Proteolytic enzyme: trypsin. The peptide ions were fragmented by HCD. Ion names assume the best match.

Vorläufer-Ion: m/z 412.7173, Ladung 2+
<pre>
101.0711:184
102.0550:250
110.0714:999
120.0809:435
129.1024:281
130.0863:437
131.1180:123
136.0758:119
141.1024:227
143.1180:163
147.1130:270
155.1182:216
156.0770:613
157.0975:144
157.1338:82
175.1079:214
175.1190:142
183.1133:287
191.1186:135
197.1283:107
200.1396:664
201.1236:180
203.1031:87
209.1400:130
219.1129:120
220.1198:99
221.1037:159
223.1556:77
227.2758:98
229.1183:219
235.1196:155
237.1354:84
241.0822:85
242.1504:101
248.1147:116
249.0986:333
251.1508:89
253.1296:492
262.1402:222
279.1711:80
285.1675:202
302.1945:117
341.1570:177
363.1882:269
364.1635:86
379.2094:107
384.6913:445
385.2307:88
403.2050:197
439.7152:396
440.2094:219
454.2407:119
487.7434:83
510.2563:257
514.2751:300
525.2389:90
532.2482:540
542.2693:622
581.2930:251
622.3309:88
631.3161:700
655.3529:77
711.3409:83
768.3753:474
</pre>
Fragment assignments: imm(H) at 110.0714; y1 at 156.0770; b2 at 229.1183; imm(Q) at 101.0711; a2 at 201.1236; y3 at 341.1570; y4-NH3++ at 219.1129; y4 at 454.2407; y7 at 711.3409
Best hit: LDAALGQH [0.70]